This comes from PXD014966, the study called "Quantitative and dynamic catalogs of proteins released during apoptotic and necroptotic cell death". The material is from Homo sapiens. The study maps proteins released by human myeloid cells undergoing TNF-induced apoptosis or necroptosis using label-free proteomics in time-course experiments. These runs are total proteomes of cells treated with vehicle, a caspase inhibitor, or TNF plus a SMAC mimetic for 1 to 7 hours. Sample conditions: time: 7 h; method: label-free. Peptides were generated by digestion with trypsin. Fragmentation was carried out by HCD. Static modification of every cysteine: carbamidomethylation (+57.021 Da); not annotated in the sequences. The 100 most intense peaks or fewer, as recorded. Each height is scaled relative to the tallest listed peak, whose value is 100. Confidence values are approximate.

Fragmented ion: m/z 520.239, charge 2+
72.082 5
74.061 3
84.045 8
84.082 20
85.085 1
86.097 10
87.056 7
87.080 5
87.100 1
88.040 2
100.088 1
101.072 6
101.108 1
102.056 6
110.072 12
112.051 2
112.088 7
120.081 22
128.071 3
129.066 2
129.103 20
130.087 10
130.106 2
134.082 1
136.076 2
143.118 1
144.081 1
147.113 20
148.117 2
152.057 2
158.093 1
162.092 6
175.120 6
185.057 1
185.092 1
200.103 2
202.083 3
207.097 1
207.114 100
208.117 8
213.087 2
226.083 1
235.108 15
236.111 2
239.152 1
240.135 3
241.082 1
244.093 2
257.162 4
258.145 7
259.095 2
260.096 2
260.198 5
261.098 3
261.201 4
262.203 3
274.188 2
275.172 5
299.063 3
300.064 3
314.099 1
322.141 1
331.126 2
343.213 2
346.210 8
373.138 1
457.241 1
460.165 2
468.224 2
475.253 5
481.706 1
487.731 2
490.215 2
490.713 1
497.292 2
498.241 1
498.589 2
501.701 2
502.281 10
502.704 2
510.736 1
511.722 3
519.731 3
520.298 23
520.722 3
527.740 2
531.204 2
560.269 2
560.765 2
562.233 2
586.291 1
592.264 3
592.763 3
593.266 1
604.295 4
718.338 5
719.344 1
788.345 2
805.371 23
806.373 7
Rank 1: SFSNEEAQK (99%)
PTMs: none; Calculated mass: 1038.4618 Da; Explained intensity: 64%; From protein: Peptidyl-prolyl cis-trans isomerase FKBP4 (FKBP4, Q02790); Location: 305-313; Residues whose order the peaks leave open: S1-F2
What each peak is: E-H2O immonium at 84.05, K-NH3 immonium at 84.08, K-NH3 immonium isotope at 85.09, N immonium at 87.06, Q immonium at 101.07, K immonium at 101.11, E immonium at 102.06, F immonium at 120.08, y1-H2O at 129.10, y1-NH3 at 130.09, y1-H2O isotope at 130.11, y1 at 147.11, y1 isotope at 148.12, int. AQ at 200.10, int. SN at 202.08, a2 at 207.11, a2 isotope at 208.12, int. NE-H2O at 226.08, b2 at 235.11, b2 isotope at 236.11, int. EE-H2O at 241.08, int. NE at 244.09, y2-H2O at 257.16, y2-NH3 at 258.15, int. EE at 259.10, y2 at 275.17, b3 at 322.14, int. SNE at 331.13, y3 at 346.21, int. NEE at 373.14, y4-H2O at 457.24, y4 at 475.25, precursor-NH3 2+ at 511.72, y5 at 604.30, y6 at 718.34, y6 isotope at 719.34, y7-NH3 at 788.35, y7 at 805.37, y7 isotope at 806.37